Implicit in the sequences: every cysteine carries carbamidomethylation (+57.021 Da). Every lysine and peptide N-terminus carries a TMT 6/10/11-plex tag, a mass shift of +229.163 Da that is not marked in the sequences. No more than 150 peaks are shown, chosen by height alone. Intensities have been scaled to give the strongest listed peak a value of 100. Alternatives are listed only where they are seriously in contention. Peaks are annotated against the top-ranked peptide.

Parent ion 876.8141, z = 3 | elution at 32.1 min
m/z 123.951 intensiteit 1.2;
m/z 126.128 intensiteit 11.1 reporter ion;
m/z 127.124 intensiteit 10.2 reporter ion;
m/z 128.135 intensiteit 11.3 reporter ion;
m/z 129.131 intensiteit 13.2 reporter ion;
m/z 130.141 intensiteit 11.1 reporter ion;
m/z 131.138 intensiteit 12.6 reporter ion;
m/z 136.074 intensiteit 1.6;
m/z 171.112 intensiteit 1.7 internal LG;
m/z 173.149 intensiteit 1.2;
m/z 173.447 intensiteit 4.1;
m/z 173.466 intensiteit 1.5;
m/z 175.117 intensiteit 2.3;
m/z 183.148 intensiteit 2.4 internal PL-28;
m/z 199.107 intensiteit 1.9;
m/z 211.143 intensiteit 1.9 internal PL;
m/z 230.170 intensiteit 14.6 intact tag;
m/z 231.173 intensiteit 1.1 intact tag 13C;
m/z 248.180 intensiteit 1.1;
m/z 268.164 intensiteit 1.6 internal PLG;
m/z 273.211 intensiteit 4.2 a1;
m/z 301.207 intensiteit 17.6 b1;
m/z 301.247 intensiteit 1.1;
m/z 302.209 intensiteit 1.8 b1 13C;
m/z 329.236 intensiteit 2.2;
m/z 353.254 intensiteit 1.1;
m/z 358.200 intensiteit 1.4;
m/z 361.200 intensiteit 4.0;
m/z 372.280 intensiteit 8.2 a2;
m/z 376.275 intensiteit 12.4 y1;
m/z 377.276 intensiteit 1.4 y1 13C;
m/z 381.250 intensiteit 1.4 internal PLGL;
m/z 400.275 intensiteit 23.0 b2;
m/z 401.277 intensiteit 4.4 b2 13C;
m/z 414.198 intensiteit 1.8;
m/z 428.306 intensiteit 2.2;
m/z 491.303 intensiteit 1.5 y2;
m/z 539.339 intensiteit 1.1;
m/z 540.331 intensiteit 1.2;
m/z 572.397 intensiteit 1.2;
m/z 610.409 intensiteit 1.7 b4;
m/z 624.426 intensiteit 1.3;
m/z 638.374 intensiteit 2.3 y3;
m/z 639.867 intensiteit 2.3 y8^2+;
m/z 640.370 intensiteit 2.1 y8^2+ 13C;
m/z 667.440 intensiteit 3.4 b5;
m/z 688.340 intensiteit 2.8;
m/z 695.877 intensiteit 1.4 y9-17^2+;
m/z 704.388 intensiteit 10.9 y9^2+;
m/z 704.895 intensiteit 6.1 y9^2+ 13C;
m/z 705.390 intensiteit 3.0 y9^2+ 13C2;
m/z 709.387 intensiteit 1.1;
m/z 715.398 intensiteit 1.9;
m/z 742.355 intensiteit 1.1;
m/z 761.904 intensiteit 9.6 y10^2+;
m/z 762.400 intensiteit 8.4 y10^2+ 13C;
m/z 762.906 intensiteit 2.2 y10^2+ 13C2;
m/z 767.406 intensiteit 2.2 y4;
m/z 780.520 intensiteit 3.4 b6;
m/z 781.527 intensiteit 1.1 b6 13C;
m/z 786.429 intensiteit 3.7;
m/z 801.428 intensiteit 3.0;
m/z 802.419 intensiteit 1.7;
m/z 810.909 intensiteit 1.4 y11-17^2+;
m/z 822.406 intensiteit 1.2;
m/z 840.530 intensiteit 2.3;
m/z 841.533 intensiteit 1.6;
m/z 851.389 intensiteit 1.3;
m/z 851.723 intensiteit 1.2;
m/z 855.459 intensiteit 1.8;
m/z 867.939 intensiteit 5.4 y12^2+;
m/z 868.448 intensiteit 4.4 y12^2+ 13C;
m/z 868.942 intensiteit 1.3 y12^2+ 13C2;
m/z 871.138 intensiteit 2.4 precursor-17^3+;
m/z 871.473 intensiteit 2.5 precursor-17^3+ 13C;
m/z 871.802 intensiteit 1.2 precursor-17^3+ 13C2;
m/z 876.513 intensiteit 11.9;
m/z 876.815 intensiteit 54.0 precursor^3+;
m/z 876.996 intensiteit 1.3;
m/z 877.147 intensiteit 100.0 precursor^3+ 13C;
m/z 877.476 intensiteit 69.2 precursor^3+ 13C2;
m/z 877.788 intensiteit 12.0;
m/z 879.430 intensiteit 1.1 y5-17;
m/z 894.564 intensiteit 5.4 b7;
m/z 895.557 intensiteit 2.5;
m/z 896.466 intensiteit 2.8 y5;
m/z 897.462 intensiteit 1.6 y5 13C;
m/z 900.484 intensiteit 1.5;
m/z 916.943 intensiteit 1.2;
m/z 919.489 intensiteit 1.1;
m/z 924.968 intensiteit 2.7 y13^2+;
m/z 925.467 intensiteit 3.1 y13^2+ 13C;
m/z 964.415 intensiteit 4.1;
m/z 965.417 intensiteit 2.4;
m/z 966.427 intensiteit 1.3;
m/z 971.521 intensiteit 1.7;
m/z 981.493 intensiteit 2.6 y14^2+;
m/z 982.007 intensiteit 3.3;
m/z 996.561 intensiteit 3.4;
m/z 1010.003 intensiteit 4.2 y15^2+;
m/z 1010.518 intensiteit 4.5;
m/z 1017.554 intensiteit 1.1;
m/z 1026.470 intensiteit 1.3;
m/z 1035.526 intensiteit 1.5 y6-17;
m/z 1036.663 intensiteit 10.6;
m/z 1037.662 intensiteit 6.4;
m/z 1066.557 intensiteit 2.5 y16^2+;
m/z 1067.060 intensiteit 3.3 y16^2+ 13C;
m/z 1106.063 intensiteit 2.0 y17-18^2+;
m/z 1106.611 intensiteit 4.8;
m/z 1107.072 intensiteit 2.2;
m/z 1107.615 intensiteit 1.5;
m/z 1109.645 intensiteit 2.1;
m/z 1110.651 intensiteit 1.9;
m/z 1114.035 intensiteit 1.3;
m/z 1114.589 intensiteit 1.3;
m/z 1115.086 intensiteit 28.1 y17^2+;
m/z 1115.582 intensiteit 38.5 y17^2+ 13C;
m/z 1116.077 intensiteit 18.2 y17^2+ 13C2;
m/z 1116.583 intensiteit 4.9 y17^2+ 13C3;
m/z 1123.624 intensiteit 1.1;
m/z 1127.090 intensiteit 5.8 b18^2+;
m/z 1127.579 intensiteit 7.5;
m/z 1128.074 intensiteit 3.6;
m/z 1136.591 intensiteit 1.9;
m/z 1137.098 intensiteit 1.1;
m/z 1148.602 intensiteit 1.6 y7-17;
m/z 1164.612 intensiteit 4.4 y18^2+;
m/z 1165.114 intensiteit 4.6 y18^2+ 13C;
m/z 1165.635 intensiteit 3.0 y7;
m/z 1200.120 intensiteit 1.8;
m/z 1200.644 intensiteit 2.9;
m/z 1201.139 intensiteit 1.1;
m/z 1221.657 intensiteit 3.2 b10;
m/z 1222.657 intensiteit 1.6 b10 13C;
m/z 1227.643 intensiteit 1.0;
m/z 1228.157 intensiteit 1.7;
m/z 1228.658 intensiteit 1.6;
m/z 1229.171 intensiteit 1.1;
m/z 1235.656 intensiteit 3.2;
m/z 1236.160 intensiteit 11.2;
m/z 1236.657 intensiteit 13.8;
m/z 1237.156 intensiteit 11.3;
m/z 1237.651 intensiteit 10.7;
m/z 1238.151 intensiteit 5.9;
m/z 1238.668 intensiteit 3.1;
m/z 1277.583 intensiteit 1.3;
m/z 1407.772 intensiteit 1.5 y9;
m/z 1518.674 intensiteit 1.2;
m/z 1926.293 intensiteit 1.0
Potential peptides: {"AVPLGLNPDDELIREEFDK": "99%"}
Chemical formula: C112[13C]8H192N26[15N]2O37
Precursor error: -0.3 ppm
Matched intensity: 73%
Bond coverage: 16 of 18
Measured neutral mass: 2627.420 Da
Residues whose order the peaks leave open: P8-D9, I13-R14

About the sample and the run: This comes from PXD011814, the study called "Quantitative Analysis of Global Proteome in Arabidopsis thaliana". Derived from Arabidopsis thaliana. Recorded for this sample: material: seedling. Proteins were digested with trypsin. Instrument: Q Exactive; fragmentation: HCD.